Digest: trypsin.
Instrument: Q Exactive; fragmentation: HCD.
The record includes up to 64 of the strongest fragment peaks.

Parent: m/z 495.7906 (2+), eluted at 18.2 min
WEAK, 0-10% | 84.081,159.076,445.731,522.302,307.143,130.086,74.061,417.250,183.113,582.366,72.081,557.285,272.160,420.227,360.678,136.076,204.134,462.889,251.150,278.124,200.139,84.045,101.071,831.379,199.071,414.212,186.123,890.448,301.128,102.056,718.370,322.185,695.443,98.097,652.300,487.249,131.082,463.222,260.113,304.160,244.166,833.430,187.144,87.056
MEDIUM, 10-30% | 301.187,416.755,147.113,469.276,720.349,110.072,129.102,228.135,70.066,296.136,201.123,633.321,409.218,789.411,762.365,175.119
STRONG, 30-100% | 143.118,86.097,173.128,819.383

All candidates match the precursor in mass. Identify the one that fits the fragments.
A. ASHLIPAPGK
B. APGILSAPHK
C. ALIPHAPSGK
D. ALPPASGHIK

Pick A, ASHLIPAPGK. Matched b and y fragment ions: 11 for A, 1 for B, 2 for C and 1 for D.

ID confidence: 99%
Fragment ions: 70.066 (imm(P)), 84.081 (imm(K-NH3)), 86.097 (imm(L/I)), 110.072 (imm(H)), 129.102 (y1-H2O), 130.086 (y1-NH3), 131.082 (a2), 147.113 (y1), 159.076 (b2), 186.123 (y2-H2O), 204.134 (y2), 278.124 (b3-H2O), 296.136 (b3), 301.187 (y3), 409.218 (b4), 416.755 (y8 2+), 469.276 (y5), 522.302 (b5), 582.366 (y6), 695.443 (y7)
Likely interfering peptide: TGIYHLC(cam)K (2+), giving 272.160 (b3), 307.143 (y2), 420.227 (y3), 557.285 (y4), 720.349 (y5), 833.430 (y6)